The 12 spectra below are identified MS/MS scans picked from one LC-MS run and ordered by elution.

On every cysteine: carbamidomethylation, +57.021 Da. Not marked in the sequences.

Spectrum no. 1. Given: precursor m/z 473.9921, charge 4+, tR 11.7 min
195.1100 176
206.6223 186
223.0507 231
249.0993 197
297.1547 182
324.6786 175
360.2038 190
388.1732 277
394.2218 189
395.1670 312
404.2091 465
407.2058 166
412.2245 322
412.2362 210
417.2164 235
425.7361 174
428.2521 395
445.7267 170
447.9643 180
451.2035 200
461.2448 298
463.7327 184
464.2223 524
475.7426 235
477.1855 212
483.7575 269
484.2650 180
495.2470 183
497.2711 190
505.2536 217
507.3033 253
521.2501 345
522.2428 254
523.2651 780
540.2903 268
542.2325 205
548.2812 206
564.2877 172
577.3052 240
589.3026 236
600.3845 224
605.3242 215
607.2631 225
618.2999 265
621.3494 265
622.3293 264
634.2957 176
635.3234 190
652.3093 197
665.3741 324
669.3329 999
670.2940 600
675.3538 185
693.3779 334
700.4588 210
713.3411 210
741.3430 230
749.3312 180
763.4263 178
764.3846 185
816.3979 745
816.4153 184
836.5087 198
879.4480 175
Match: ADKLQHNAAQFEQHAGK
Confidence: fairly high, 90%
Next best: none in contention
Calculated monoisotopic mass: 1891.9289 Da; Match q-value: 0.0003
Peak assignments:
* 206.62 = y(4)^2+
* 297.15 = b(3)-18
* 394.22 = y(4)-18
* 395.17 = int EQH
* 404.21 = b(7)^2+
* 412.22 = y(4)
* 428.25 = b(4)
* 451.20 = int QHNA
* 463.73 = y(8)-18^2+
* 464.22 = y(8)-17^2+
* 507.30 = int KLQH
* 523.27 = y(5)-17
* 540.29 = y(5)
* 652.31 = y(6)-17
* 665.37 = a(6)
* 669.33 = y(6)
* 675.35 = b(6)-18
* 693.38 = b(6)
* 816.40 = y(7)

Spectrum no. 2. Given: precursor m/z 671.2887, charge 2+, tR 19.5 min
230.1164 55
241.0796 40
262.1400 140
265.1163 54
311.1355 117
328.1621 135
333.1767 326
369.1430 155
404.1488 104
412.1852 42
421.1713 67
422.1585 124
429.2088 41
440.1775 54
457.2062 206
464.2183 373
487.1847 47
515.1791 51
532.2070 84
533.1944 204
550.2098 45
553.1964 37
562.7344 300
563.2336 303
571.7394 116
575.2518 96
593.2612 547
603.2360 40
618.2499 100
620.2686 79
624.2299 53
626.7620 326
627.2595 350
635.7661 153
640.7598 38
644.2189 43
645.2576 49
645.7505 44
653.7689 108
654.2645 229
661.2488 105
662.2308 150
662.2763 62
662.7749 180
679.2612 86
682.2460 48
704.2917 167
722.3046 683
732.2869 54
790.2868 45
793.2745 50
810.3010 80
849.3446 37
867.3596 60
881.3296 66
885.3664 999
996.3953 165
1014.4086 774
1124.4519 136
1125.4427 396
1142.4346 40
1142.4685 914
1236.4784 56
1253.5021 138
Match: AQQEYEEMADK
Confidence: high, 99%
Next best: none in contention
Calculated monoisotopic mass: 1340.5554 Da; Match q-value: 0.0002
Peak assignments:
* 262.14 = y(2)
* 311.14 = b(3)-17
* 328.16 = b(3)
* 333.18 = y(3)
* 404.15 = int EYE-18
* 421.17 = int QEY
* 422.16 = int EYE
* 429.21 = a(4)
* 440.18 = b(4)-17
* 457.21 = b(4)
* 464.22 = y(4)
* 553.20 = int YEEM
* 562.73 = y(9)-18^2+
* 563.23 = y(9)-18^2+ isotope
* 571.74 = y(9)^2+
* 575.25 = y(5)-18
* 593.26 = y(5)
* 603.24 = b(5)-17
* 620.27 = b(5)
* 626.76 = y(10)-18^2+
* 627.26 = y(10)-17^2+
* 635.77 = y(10)^2+
* 662.28 = parent-18^2+
* 662.77 = parent-17^2+
* 704.29 = y(6)-18
* 722.30 = y(6)
* 732.29 = b(6)-17
* 867.36 = y(7)-18
* 885.37 = y(7)
* 996.40 = y(8)-18
* 1014.41 = y(8)
* 1124.45 = y(9)-18
* 1125.44 = y(9)-17
* 1142.47 = y(9)
* 1253.50 = y(10)-17

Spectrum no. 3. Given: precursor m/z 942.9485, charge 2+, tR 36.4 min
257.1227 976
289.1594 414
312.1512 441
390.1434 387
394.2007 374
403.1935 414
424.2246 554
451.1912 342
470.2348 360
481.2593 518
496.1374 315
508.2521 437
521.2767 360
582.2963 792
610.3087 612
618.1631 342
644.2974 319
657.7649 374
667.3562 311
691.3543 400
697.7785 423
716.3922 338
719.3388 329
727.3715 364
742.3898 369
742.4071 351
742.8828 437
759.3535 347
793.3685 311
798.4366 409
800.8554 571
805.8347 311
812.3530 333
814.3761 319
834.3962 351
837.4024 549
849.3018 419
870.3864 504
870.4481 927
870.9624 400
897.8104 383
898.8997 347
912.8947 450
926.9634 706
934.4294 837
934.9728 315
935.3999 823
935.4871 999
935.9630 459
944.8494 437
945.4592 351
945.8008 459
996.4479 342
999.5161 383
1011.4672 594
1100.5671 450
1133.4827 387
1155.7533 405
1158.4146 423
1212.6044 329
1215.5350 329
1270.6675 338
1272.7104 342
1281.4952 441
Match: LADAHTQWQLTDSENR
Confidence: fairly high, 90%
Next best: none in contention
Calculated monoisotopic mass: 1883.8762 Da; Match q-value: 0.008
Peak assignments:
* 289.16 = y(2)
* 508.25 = b(5)
* 719.34 = b(7)-18
* 793.37 = y(13)^2+
* 834.40 = y(7)
* 934.43 = parent-17^2+

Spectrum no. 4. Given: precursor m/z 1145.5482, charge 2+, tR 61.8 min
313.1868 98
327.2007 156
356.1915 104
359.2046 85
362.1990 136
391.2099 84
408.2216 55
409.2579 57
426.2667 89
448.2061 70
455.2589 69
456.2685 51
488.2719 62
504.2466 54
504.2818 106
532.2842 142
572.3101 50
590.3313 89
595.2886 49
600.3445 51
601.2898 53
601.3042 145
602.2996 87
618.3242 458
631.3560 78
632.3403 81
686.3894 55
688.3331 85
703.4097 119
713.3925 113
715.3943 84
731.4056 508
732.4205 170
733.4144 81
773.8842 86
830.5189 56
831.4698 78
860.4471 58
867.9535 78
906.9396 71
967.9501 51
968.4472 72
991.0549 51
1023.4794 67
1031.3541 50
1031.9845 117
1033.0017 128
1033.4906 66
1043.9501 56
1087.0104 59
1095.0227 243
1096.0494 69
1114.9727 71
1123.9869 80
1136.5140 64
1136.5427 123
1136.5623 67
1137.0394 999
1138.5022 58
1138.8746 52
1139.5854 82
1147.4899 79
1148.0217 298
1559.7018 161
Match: QVQVYIPSSHWYNYYSGAK
Confidence: fairly high, 90%
Next best: none in contention
Calculated monoisotopic mass: 2289.0855 Da; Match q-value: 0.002
Peak assignments:
* 327.20 = int VQV
* 356.19 = b(3)
* 362.20 = y(4)
* 455.26 = b(4)
* 504.28 = int QVYI
* 590.33 = a(5)
* 601.30 = b(5)-17
* 618.32 = b(5)
* 688.33 = y(6)
* 703.41 = a(6)
* 713.39 = b(6)-18
* 731.41 = b(6)
* 967.95 = y(16)^2+
* 968.45 = y(16)^2+ isotope
* 1023.48 = y(17)-17^2+
* 1031.98 = y(17)^2+
* 1136.54 = parent-18^2+
* 1137.04 = parent-17^2+
* 1139.59 = b(10)
* 1559.70 = y(13)

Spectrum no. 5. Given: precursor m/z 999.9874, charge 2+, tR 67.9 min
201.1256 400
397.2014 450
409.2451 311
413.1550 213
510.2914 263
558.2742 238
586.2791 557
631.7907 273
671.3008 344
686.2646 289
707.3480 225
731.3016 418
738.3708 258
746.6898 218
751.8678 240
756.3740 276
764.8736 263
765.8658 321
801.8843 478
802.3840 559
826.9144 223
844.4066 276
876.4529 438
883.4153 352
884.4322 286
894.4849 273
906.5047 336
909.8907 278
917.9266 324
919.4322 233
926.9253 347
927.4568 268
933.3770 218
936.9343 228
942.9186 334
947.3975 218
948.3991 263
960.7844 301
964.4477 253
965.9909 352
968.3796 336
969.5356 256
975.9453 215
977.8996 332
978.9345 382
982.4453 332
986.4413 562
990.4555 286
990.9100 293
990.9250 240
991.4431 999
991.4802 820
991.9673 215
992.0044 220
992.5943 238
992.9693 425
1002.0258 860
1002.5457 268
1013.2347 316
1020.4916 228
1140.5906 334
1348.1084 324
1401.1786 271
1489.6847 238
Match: DIIEDICHQHLDLYSK
Confidence: fairly high, 90%
Next best: none in contention
Calculated monoisotopic mass: 1997.9517 Da; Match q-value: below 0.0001
Peak assignments:
* 201.13 = a(2)
* 397.20 = y(3)
* 510.29 = y(4)
* 558.27 = a(5)
* 586.28 = b(5)
* 707.35 = y(11)^2+
* 764.87 = y(12)^2+
* 801.88 = b(13)^2+
* 802.38 = b(13)^2+ isotope
* 883.42 = b(14)^2+
* 917.93 = b(15)-18^2+
* 926.93 = b(15)^2+
* 991.48 = parent-17^2+
* 1140.59 = y(9)
* 1489.68 = b(12)

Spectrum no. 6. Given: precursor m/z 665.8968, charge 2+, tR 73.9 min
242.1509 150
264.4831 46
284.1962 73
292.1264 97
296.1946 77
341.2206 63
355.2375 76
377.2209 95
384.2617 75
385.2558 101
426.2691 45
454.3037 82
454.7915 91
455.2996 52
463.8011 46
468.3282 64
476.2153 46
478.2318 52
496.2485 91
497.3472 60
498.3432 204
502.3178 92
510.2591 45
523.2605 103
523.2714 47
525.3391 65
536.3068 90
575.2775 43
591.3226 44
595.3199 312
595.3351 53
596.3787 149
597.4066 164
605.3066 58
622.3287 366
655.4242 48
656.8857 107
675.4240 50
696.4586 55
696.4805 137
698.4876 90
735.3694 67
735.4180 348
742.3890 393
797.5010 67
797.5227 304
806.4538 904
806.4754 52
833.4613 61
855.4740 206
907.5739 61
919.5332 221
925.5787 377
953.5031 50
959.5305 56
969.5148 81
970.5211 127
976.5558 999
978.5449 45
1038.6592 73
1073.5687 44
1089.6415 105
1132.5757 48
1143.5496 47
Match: GLAIGIALVQYGR
Confidence: high, 99%
Next best: none in contention
Calculated monoisotopic mass: 1329.7769 Da; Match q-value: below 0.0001
Peak assignments:
* 242.15 = b(3)
* 284.20 = int IGI
* 341.22 = int LVQ
* 355.24 = b(4)
* 497.35 = a(6)
* 523.26 = y(4)
* 525.34 = b(6)
* 596.38 = b(7)
* 605.31 = y(5)-17
* 622.33 = y(5)
* 656.89 = parent-18^2+
* 735.42 = y(6)
* 806.45 = y(7)
* 919.53 = y(8)
* 959.53 = y(9)-17
* 976.56 = y(9)
* 1089.64 = y(10)
Probable co-eluting peptide: SGFIQTVVLLPR (2+), giving y(3) 385.26, y(4) 498.34, y(5) 597.41, y(6) 696.48, y(7) 797.52, y(8) 925.58

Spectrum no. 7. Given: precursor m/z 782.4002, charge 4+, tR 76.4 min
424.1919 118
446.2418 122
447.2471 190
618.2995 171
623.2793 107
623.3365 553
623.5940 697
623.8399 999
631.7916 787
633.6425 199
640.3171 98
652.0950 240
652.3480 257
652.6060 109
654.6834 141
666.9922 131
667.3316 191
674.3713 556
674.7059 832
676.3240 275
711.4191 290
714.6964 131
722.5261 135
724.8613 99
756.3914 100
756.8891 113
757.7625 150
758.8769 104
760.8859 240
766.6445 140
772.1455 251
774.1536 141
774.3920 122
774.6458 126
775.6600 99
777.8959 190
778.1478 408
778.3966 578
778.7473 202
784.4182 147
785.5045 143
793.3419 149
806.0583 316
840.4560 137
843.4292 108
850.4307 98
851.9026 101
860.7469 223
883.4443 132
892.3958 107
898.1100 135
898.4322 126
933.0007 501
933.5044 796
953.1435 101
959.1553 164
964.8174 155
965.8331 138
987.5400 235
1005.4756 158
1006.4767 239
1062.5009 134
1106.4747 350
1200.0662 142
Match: SFGTEDRPTDRPVPARDEIFEYIIFR
Confidence: fairly high, 90%
Next best: none in contention
Calculated monoisotopic mass: 3125.5570 Da; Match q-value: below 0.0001
Peak assignments:
* 623.28 = b(11)-17^2+
* 631.79 = b(11)^2+
* 674.37 = y(16)^3+
* 674.71 = y(16)^3+ isotope
* 676.32 = b(18)^3+
* 711.42 = y(5)
* 777.90 = parent-18^4+
* 778.15 = parent-17^4+
* 778.40 = parent-17^4+ isotope
* 778.75 = y(19)^3+
* 793.34 = b(7)
* 806.06 = b(21)^3+
* 840.46 = y(6)
* 898.11 = b(23)^3+
* 933.00 = y(15)^2+
* 933.50 = y(15)^2+ isotope
* 964.82 = y(24)^3+
* 1005.48 = b(18)-17^2+
* 1106.47 = b(10)
* 1200.07 = b(21)-17^2+

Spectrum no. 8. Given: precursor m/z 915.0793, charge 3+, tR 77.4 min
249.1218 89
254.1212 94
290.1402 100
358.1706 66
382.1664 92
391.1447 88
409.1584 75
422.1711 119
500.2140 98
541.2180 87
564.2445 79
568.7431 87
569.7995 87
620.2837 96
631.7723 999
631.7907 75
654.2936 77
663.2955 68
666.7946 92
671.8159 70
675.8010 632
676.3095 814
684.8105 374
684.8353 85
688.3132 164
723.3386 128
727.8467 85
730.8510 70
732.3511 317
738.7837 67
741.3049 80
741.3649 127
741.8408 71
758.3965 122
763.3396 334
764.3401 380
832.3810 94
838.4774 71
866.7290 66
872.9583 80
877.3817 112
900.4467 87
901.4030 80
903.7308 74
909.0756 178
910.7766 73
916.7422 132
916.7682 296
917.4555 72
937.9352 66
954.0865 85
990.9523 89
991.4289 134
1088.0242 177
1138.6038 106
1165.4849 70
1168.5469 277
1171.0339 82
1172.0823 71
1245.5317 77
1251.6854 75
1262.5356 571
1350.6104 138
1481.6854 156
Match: FYDFLDHDTITIPSSNNPNFDDR
Confidence: fairly high, 90%
Next best: none in contention
Calculated monoisotopic mass: 2742.2198 Da; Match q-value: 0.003
Peak assignments:
* 290.14 = y(2)
* 382.17 = y(6)^2+
* 568.74 = b(9)-18^2+
* 631.77 = y(11)^2+
* 675.80 = b(11)-18^2+
* 684.81 = b(11)^2+
* 688.31 = y(12)^2+
* 732.35 = b(12)-18^2+
* 741.36 = b(12)^2+
* 763.34 = y(6)
* 877.38 = y(7)
* 909.08 = parent-18^3+
* 990.95 = b(17)^2+
* 991.43 = y(8)
* 1165.48 = y(10)
* 1245.53 = y(11)-17
* 1262.54 = y(11)
* 1350.61 = b(11)-18
* 1481.69 = b(12)

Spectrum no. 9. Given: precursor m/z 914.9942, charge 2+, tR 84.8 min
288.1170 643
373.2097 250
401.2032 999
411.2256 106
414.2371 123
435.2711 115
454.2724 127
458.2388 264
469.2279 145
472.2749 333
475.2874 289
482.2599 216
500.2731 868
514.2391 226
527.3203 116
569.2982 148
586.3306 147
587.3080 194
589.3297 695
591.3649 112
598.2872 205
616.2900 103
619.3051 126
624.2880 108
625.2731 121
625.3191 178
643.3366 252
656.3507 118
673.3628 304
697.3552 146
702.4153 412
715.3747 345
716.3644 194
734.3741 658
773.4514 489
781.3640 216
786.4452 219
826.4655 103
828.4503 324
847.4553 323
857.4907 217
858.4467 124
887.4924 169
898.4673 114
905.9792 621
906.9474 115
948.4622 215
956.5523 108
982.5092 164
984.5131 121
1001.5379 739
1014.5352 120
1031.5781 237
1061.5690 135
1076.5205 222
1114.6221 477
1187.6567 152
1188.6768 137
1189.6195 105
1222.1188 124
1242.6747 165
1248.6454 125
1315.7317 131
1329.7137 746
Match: TADLVSQLNNALNTLNK
Confidence: high, 99%
Next best: none in contention
Calculated monoisotopic mass: 1827.9690 Da; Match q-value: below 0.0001
Peak assignments:
* 288.12 = b(3)
* 373.21 = a(4)
* 401.20 = b(4)
* 472.27 = a(5)
* 475.29 = y(4)
* 482.26 = b(5)-18
* 500.27 = b(5)
* 569.30 = b(6)-18
* 587.31 = b(6)
* 589.33 = y(5)
* 656.35 = y(12)-18^2+
* 697.36 = b(7)-18
* 702.42 = y(6)
* 773.45 = y(7)
* 828.45 = b(8)
* 887.49 = y(8)
* 905.98 = parent-18^2+
* 984.51 = y(9)-17
* 1001.54 = y(9)
* 1114.62 = y(10)
* 1242.67 = y(11)
* 1329.71 = y(12)

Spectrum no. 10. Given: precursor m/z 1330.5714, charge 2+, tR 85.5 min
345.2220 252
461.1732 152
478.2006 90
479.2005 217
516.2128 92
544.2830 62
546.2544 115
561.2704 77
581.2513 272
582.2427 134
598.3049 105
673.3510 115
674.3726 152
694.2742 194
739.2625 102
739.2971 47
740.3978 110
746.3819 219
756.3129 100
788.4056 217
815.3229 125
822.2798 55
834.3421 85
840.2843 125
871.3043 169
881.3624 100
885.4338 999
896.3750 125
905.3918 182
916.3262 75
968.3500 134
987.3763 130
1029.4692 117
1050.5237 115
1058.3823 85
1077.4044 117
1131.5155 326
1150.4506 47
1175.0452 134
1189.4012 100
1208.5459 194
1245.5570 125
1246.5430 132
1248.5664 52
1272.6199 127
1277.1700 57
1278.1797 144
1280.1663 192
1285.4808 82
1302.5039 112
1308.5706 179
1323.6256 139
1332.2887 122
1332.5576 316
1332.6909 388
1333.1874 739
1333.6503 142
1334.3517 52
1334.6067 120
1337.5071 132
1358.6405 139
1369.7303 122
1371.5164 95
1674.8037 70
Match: QDAYMFCASDLLENMPDQEGVAR
Confidence: fairly high, 90%
Next best: none in contention
Calculated monoisotopic mass: 2659.1353 Da; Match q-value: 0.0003
Peak assignments:
* 345.22 = y(3)
* 461.17 = b(4)-17
* 478.20 = b(4)
* 739.26 = b(6)-17
* 756.31 = b(6)
* 916.33 = b(7)
* 987.38 = b(8)
* 1245.56 = y(11)
* 1285.48 = b(11)-17
* 1302.50 = b(11)
* 1358.64 = y(12)

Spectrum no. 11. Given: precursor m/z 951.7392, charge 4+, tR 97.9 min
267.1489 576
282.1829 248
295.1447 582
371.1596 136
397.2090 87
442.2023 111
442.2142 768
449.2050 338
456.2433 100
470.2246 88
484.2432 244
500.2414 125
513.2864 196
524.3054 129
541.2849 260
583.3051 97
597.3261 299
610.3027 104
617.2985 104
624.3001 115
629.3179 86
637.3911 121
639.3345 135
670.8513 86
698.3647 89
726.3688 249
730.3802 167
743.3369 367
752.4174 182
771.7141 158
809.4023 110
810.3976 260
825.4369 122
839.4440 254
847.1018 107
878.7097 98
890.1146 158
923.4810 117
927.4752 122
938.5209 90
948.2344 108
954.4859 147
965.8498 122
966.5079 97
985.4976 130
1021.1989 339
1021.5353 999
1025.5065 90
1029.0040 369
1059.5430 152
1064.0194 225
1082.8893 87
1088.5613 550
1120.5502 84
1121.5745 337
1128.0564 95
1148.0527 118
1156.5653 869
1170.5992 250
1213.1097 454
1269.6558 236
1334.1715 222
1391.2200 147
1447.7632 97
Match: FFFVSDPALLEILGQASDSHTIQNHLLSVFDNTK
Confidence: fairly high, 90%
Next best: none in contention
Calculated monoisotopic mass: 3802.9206 Da; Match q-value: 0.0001
Peak assignments:
* 267.15 = a(2)
* 282.18 = int PAL
* 295.14 = b(2)
* 397.21 = int DPAL
* 442.21 = b(3)
* 449.21 = int FVSD
* 513.29 = a(4)
* 524.31 = int PALLE
* 541.28 = b(4)
* 610.30 = b(5)-18
* 624.30 = y(5)
* 637.39 = int PALLEI
* 743.34 = b(6)
* 810.40 = y(7)
* 923.48 = y(8)
* 927.48 = y(16)^2+
* 1021.20 = y(28)^3+
* 1021.54 = y(28)^3+ isotope
* 1059.54 = y(29)^3+
* 1064.02 = y(19)^2+
* 1088.56 = y(30)^3+
* 1121.57 = y(31)^3+
* 1128.06 = y(20)^2+
* 1148.05 = y(21)-17^2+
* 1156.57 = y(21)^2+
* 1170.60 = y(32)^3+
* 1213.11 = y(22)^2+
* 1269.66 = y(23)^2+
* 1334.17 = y(24)^2+

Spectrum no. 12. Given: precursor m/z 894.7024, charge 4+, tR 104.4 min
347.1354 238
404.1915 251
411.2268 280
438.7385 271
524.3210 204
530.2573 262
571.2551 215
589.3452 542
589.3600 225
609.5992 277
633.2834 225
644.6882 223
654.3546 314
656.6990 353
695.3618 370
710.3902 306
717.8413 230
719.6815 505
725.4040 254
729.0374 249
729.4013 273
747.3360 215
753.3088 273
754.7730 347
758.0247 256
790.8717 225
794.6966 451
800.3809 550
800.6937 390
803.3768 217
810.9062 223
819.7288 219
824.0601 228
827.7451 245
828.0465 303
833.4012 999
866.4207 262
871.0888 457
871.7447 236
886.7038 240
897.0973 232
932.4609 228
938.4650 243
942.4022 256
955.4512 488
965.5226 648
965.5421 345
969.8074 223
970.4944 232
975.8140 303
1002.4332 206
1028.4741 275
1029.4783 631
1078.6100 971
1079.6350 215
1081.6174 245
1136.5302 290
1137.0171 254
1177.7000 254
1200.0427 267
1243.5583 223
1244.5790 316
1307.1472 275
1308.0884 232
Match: LVNLGCAHGHPSFVMSNSFTNQVLAQIELYTK
Confidence: fairly high, 90%
Next best: none in contention
Calculated monoisotopic mass: 3574.7701 Da; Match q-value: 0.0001
Peak assignments:
* 411.23 = y(3)
* 438.74 = y(7)-18^2+
* 530.26 = b(10)^2+
* 589.35 = y(10)^2+
* 710.39 = y(12)^2+
* 719.68 = b(20)^3+
* 800.38 = b(22)^3+
* 810.91 = b(15)^2+
* 833.40 = b(23)^3+
* 871.09 = b(24)^3+
* 965.52 = y(8)
* 1028.47 = b(19)^2+
* 1078.61 = y(9)
* 1177.70 = y(10)
* 1200.04 = b(22)^2+

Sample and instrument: The sample originates from Adineta vaga. Recorded for this sample: material: whole animal soluble protein extract. Peptides were produced with trypsin as the protease. Data acquired on timsTOF Pro.